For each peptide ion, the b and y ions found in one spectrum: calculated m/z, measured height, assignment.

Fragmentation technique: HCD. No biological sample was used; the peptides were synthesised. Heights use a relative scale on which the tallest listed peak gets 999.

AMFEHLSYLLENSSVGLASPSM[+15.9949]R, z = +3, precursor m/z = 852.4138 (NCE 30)
175.119; 40 y1 / 203.085; 50 b2 / 253.623; 10 y4++ / 409.186; 10 y3 / 506.239; 370 y4
546.763; 80 b9++ / 593.271; 589 y5 / 603.305; 80 b10++ / 611.298; 10 y12++ / 616.255; 80 b5
664.308; 629 y6 / 667.826; 100 b11++ / 724.848; 70 b12++ / 729.339; 200 b6 / 768.364; 130 b13++
777.392; 210 y7 / 816.371; 200 b7 / 834.414; 999 y8 / 933.482; 190 y9 / 979.434; 220 b8
1020.514; 120 y10 / 1092.518; 539 b9 / 1107.546; 70 y11 / 1205.602; 270 b10 / 1221.589; 40 y12
1334.645; 200 b11 / 1350.632; 20 y13 / 1448.688; 60 b12

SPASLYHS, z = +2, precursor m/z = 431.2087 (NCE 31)
185.092; 579 b2 / 243.109; 999 y2 / 256.129; 200 b3 / 378.687; 280 b7++ / 387.693; 709 y7++
406.172; 370 y3 / 519.256; 200 y4 / 606.288; 490 y5 / 677.325; 819 y6 / 774.378; 70 y7

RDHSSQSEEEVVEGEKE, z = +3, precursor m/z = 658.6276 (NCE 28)
148.060; 50 y1 / 205.101; 10 b3++ / 248.617; 30 b4++ / 272.135; 30 b2 / 276.155; 150 y2
292.133; 40 b5++ / 345.669; 30 y6++ / 356.162; 200 b6++ / 395.203; 20 y7++ / 399.678; 180 b7++
405.198; 30 y3 / 409.194; 70 b3 / 462.219; 250 y4 / 464.199; 300 b8++ / 496.226; 50 b4
524.246; 10 y9++ / 528.721; 410 b9++ / 583.258; 90 b5 / 591.262; 330 y5 / 593.242; 999 b10++
642.776; 480 b11++ / 690.330; 430 y6 / 692.310; 150 b12++ / 711.317; 120 b6 / 756.832; 110 b13++
785.342; 40 b14++ / 789.399; 200 y7 / 798.349; 50 b7 / 849.864; 80 b15++ / 913.911; 20 b16++
918.441; 160 y8 / 927.391; 70 b8 / 1047.484; 160 y9 / 1056.434; 40 b9 / 1176.527; 50 y10
1185.477; 60 b10 / 1263.559; 80 y11 / 1284.545; 40 b11

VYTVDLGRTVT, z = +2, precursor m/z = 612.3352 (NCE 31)
120.066; 60 y1 / 219.134; 20 y2 / 263.139; 390 b2 / 364.187; 180 b3 / 476.283; 30 y4
533.304; 330 y5 / 578.282; 20 b5 / 646.388; 490 y6 / 761.415; 869 y7 / 860.484; 440 y8
904.489; 30 b8 / 961.531; 999 y9 / 1005.536; 70 b9 / 1104.605; 20 b10 / 1124.595; 90 y10

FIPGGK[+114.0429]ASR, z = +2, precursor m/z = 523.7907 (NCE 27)
261.160; 40 b2 / 393.714; 999 y7++ / 689.369; 20 y6 / 786.422; 220 y7

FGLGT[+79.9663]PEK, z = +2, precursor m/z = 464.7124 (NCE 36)
147.113; 400 y1 / 205.097; 360 b2 / 276.155; 100 y2 / 373.208; 999 y3 / 611.244; 130 y5
724.328; 60 y6 / 781.349; 270 y7

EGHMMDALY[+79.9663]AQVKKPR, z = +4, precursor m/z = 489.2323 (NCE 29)
175.119; 60 y1 / 264.684; 20 y4++ / 272.172; 180 y2 / 324.130; 70 b3 / 357.190; 30 y8+++
378.248; 30 y6++ / 394.885; 230 y9+++ / 400.267; 120 y3 / 413.767; 230 y7++ / 418.564; 80 y10+++
455.171; 60 b4 / 528.362; 130 y4 / 535.281; 999 y8++ / 586.211; 20 b5 / 591.823; 470 y9++
627.342; 140 y10++ / 684.855; 100 y11++ / 701.238; 100 b6 / 750.376; 50 y12++ / 755.489; 40 y6
772.275; 140 b7 / 826.526; 40 y7

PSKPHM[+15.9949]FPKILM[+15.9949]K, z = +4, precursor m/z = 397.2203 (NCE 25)
147.113; 143 y1 / 260.662; 428 y4++ / 274.153; 143 b5++ / 294.148; 285 y2 / 356.188; 285 b9+++
393.883; 285 b10+++ / 407.232; 856 y3 / 421.205; 571 b7++ / 425.231; 285 y10+++ / 469.731; 285 b8++
496.940; 999 y12+++ / 520.316; 428 y4 / 533.779; 428 b9++ / 637.343; 856 y10++

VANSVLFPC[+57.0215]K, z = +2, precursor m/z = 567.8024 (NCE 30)
147.113; 160 y1 / 171.113; 290 b2 / 285.156; 150 b3 / 307.143; 50 y2 / 372.188; 130 b4
404.196; 999 y3 / 551.265; 410 y4 / 664.349; 599 y5 / 763.417; 330 y6 / 850.449; 280 y7
964.492; 410 y8 / 1035.529; 220 y9

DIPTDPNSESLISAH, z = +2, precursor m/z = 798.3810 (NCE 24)
156.077; 30 y1 / 229.118; 10 b2 / 527.762; 20 y10++ / 627.346; 10 y6 / 684.326; 999 y13++
1054.516; 100 y10 / 1169.532; 20 b11 / 1367.644; 20 y13

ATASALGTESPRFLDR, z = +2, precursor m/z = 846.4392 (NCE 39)
173.092; 320 b2 / 175.119; 999 y1 / 244.129; 20 b3 / 290.146; 50 y2 / 331.161; 170 b4
402.198; 70 b5 / 403.230; 40 y3 / 510.267; 40 y8++ / 515.282; 60 b6 / 550.298; 130 y4
560.791; 30 y9++ / 589.302; 80 y10++ / 645.844; 30 y11++ / 681.362; 30 y12++ / 724.878; 40 y13++
760.397; 80 y14++ / 890.484; 40 y7 / 1142.580; 80 b12 / 1177.596; 30 y10 / 1517.759; 220 b15

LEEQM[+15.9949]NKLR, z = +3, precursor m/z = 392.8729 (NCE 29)
175.119; 450 y1 / 243.134; 337 b2 / 265.674; 25 y4++ / 288.203; 437 y2 / 339.192; 112 y5++
403.221; 212 y6++ / 416.298; 225 y3 / 467.742; 687 y7++ / 530.341; 400 y4 / 532.264; 999 y8++
677.376; 275 y5 / 805.435; 162 y6

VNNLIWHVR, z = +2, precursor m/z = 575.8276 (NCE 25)
175.119; 164 y1 / 214.119; 254 b2 / 274.187; 127 y2 / 328.162; 400 b3 / 411.246; 291 y3
412.250; 36 y6++ / 441.246; 345 b4 / 469.272; 272 y7++ / 526.293; 490 y8++ / 554.330; 127 b5
597.326; 999 y4 / 710.410; 872 y5 / 740.409; 36 b6 / 823.494; 254 y6 / 877.468; 73 b7
937.537; 400 y7 / 976.536; 91 b8 / 1051.580; 54 y8